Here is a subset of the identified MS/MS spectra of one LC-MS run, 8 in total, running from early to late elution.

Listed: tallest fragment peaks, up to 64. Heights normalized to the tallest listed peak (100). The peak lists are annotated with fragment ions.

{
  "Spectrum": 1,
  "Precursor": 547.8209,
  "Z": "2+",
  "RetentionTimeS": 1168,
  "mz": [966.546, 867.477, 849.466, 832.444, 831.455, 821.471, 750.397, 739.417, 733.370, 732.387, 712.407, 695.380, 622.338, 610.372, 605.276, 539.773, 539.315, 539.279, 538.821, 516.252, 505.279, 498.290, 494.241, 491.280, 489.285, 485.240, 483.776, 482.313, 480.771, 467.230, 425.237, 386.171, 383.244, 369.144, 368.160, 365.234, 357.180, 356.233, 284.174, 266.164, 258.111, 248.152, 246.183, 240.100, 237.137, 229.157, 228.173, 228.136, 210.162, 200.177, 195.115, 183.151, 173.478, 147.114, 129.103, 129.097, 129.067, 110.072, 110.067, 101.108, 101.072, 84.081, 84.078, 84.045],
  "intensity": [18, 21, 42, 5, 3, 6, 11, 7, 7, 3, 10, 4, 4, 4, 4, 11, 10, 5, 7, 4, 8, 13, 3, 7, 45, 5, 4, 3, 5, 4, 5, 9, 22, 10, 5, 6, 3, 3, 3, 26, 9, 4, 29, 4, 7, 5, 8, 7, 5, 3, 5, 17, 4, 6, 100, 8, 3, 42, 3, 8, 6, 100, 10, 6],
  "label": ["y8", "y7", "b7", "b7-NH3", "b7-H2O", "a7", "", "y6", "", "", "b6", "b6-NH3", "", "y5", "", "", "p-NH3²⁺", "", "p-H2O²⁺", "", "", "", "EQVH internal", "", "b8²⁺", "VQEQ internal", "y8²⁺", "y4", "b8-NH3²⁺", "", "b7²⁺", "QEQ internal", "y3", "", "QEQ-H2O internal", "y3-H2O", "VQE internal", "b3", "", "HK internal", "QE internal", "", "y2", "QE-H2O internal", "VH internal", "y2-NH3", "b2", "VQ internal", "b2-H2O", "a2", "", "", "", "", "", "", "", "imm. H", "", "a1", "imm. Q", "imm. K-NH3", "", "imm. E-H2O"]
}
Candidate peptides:
- KVQEQVHKV, firm, 99%

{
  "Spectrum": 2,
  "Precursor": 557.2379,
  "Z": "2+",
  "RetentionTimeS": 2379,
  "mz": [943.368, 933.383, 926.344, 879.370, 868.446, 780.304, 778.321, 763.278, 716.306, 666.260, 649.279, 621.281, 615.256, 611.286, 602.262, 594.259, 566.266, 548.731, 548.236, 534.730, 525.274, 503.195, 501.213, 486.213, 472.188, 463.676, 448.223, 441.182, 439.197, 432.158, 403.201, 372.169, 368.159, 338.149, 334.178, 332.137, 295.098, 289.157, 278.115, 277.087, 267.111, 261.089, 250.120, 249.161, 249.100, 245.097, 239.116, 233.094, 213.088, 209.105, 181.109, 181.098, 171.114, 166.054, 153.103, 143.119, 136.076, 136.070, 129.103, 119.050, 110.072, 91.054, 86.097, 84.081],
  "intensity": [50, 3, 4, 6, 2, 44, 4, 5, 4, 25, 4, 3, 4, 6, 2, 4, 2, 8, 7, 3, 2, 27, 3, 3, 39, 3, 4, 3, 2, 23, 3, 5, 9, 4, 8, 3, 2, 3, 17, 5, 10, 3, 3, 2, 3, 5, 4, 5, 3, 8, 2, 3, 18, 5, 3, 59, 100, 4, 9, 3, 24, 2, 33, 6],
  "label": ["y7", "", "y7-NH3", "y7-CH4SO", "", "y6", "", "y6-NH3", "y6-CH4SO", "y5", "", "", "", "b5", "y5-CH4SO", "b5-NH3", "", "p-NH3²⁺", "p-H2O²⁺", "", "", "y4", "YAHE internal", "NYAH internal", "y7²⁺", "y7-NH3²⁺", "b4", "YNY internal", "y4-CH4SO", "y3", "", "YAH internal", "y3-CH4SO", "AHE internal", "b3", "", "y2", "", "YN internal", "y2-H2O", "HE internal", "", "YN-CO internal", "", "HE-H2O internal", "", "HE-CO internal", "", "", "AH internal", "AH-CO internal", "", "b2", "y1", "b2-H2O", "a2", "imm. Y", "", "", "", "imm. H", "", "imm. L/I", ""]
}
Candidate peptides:
- GLYNYAHEM(+15.99), firm, 99%

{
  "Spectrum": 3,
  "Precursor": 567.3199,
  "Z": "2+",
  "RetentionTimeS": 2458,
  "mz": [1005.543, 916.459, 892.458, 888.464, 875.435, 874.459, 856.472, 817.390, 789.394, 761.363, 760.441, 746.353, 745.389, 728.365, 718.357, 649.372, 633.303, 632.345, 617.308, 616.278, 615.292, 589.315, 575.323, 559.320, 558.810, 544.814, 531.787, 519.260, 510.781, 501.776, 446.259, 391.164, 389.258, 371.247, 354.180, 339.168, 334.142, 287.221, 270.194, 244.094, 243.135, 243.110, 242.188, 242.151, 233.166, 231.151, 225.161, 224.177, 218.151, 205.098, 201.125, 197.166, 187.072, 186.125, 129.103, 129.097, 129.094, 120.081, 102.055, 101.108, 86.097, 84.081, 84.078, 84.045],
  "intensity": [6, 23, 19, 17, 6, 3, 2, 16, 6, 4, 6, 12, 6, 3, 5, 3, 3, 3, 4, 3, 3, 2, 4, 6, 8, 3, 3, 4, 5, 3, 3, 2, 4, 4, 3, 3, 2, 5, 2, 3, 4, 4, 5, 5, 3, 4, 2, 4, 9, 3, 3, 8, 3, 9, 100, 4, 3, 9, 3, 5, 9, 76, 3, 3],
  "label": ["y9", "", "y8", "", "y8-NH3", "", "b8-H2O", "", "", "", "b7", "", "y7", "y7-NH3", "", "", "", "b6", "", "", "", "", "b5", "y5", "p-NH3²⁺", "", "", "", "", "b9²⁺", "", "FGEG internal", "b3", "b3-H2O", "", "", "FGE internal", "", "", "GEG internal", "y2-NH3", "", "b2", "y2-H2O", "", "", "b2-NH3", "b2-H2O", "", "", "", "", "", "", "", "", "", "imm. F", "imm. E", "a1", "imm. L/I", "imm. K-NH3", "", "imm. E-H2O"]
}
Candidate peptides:
- KLFGEGKNQL, firm, 99%

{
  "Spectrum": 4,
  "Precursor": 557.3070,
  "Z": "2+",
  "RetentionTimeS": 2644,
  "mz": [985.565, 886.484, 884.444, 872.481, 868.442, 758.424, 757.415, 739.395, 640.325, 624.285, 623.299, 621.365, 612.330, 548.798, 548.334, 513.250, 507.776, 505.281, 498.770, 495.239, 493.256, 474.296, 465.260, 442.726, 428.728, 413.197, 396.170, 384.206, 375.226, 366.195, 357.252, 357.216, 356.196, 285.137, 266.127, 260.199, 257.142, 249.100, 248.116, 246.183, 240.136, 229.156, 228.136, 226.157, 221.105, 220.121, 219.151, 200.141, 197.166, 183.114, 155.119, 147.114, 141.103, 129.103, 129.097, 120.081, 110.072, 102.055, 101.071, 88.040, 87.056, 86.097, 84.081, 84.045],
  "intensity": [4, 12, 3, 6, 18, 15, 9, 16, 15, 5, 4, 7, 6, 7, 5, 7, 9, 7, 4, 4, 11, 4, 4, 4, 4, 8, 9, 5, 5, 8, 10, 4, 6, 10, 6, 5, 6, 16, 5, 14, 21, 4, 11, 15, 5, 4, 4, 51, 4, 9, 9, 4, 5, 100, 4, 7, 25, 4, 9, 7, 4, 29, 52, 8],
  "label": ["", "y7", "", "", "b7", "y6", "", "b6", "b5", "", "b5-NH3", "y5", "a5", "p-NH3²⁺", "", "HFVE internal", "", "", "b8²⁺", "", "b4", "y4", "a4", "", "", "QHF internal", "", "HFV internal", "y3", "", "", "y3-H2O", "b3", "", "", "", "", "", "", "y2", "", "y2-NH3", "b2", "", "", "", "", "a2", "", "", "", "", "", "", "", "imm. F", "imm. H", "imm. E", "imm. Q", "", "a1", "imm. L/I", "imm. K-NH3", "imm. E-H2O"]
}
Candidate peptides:
- NIQHFVEKV, firm, 99%
Further peaks fit a co-eluting peptide: KLLESGEPKL/2 at m/z 557.33, with y2 = 260.20, y3 = 357.25, b7 = 757.42, y8 = 872.48, y9 = 985.57

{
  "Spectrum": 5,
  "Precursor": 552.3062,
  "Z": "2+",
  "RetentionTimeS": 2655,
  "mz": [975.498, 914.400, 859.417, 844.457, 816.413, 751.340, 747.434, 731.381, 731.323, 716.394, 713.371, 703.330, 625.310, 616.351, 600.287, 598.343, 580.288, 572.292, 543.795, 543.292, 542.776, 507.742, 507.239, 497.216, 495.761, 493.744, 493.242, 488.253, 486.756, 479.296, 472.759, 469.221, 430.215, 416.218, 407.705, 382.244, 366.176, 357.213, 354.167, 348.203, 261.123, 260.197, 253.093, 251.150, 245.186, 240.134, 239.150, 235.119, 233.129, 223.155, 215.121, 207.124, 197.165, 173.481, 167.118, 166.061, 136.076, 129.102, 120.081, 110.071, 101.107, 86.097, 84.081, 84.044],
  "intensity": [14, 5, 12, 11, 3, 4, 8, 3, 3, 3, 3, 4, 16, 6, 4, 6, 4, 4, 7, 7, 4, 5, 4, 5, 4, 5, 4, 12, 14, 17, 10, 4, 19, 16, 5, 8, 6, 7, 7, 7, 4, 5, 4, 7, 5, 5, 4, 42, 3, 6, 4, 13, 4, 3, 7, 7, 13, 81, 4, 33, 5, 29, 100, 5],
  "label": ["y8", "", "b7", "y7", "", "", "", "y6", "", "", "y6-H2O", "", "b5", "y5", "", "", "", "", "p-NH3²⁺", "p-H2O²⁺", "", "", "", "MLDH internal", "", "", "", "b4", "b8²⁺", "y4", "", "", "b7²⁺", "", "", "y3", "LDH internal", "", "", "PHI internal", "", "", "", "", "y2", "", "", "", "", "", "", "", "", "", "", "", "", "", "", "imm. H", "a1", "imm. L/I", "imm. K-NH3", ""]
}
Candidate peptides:
- KMLDHPHII, firm, 99%

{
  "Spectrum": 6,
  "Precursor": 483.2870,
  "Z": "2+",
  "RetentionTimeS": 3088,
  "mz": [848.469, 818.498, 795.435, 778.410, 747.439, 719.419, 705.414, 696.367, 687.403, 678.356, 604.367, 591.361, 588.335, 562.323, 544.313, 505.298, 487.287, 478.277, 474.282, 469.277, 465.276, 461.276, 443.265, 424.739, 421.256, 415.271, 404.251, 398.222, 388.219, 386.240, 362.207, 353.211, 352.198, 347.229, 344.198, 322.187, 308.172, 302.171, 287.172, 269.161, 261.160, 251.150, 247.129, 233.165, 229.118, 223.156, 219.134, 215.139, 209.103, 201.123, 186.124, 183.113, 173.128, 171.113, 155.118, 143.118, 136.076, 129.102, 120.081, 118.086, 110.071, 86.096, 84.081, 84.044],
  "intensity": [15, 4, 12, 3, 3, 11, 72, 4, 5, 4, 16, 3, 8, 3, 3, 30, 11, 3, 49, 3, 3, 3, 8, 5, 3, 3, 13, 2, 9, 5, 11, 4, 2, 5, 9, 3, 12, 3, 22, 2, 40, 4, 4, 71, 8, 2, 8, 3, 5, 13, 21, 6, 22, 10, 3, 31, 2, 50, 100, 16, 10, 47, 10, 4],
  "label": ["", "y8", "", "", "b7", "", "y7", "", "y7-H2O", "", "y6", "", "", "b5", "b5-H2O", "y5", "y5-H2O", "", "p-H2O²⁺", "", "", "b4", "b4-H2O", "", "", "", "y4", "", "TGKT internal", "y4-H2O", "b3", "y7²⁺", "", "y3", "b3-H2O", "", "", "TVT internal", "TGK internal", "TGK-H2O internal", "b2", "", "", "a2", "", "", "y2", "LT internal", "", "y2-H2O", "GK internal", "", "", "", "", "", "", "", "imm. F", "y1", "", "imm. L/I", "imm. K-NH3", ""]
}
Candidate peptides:
- FLTVTGKTV, firm, 99%

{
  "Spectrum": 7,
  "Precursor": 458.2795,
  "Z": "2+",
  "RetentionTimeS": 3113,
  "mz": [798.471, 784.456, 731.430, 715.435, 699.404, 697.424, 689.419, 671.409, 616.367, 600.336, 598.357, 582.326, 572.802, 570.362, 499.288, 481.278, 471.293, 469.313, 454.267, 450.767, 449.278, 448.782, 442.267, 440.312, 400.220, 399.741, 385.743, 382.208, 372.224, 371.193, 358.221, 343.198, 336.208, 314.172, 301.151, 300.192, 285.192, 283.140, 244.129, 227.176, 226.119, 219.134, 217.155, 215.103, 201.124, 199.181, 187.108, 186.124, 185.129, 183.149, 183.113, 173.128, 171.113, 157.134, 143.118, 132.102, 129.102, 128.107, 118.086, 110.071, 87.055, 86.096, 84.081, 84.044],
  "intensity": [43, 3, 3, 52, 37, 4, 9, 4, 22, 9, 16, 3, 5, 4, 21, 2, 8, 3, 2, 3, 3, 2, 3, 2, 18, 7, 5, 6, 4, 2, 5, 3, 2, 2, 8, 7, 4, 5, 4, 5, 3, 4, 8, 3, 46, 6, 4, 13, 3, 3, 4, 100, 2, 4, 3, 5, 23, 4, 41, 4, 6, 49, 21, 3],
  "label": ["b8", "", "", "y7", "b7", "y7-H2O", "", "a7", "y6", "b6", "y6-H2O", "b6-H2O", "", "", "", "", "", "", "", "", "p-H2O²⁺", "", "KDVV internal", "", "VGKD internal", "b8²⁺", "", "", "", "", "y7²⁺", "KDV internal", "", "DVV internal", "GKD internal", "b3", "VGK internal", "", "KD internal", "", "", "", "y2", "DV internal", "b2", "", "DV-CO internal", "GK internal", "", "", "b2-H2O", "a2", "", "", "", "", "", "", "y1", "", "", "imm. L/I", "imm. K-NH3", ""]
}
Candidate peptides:
- SLVGKDVVV, firm, 99%

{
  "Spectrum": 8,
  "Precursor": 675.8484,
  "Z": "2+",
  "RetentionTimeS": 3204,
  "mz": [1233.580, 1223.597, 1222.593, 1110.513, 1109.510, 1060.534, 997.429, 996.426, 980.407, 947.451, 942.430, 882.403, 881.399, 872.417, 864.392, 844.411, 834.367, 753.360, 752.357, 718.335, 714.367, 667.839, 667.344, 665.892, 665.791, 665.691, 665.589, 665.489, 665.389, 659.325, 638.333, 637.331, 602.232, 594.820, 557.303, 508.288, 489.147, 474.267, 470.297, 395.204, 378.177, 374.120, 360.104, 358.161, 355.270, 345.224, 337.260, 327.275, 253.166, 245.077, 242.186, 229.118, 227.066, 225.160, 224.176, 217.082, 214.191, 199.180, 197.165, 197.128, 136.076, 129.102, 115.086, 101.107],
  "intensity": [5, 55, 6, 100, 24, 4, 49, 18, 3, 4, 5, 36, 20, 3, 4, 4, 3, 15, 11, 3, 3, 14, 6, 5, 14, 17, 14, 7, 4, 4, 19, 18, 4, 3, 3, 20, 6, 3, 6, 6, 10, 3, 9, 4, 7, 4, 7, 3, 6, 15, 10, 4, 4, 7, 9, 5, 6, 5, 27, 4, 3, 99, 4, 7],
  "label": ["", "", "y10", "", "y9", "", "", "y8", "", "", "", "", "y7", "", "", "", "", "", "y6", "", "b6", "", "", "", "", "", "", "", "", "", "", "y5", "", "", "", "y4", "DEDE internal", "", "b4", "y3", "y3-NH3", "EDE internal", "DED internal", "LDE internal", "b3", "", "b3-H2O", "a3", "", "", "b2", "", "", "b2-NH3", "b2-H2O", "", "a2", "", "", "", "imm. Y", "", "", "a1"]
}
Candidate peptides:
- KLLDEDEIRGY, firm, 99%

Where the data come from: The origin of the sample is Homo sapiens. The study characterises the HLA class I immunopeptidome of an Ewing sarcoma cell line expressing HLA-A*02:01 to find presented epitopes of the tumour-associated antigen LOXHD1. Cells were analysed before and after interferon gamma exposure, and the eluted peptides were fractionated into pools before LC-MS. Sample conditions: run type: fraction series; strain: SK-N-MC expressing HLA-A*02:01; material: cells; health: Ewing sarcoma; treatment: interferon gamma; dose: 100 IU/mL; time: 24 h; extract: HLA class I peptides (bb7.2 immunoprecipitation); fraction: 8. The experiment did not involve protease digestion of the sample. The instrument in this experiment was Orbitrap Fusion; ions were fragmented by HCD.